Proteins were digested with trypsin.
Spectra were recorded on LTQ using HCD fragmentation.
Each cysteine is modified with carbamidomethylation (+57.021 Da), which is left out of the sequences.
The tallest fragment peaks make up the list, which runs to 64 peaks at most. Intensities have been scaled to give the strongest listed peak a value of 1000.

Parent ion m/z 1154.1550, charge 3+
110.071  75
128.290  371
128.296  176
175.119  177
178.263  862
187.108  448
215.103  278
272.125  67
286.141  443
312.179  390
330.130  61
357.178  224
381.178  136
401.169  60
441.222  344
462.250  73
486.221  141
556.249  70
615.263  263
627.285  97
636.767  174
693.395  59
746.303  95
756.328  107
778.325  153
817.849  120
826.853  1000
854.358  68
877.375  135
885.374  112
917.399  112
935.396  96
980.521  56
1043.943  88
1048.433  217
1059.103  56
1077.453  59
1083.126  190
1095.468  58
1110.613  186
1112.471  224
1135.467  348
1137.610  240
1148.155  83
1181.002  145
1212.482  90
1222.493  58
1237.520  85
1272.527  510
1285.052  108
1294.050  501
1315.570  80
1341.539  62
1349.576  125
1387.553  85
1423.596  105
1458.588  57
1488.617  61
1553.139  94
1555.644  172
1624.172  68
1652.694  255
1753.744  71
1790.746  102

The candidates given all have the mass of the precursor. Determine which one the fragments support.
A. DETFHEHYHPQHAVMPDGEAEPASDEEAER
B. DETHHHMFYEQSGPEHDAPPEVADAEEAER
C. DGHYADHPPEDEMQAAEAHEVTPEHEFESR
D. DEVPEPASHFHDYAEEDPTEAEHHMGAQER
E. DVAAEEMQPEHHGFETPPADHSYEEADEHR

It is E, DVAAEEMQPEHHGFETPPADHSYEEADEHR. Matching b and y ions: 1 for A, 1 for B, 2 for C, 1 for D and 32 for E.

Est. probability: 0.99
Marked peaks: 110.07 H immonium; 175.12 y1; 187.11 a2; 215.10 b2; 272.13 AAE internal; 286.14 b3; 312.18 y2; 330.13 AEE internal; 357.18 b4; 381.18 PPAD internal; 401.17 AAEE internal; 441.22 y3; 486.22 b5; 556.25 y4; 615.26 b6; 627.29 y5; 636.77 y10++; 746.30 b7; 756.33 y6; 778.33 y13++; 817.85 y14-H2O++; 826.85 y14++; 854.36 b15++; 877.38 y15++; 885.37 y7; 1043.94 y18++; 1048.43 y8; 1059.10 y27+++; 1112.47 y19++; 1135.47 y9; 1148.16 precursor-H2O+++; 1181.00 y20++; 1237.52 b11; 1272.53 y10; 1285.05 y22-H2O++; 1294.05 y22++; 1349.58 y23-NH3++; 1387.55 y11; 1423.60 y24++; 1458.59 y12; 1555.64 y13; 1652.69 y14; 1753.74 y15; 1790.75 b16-H2O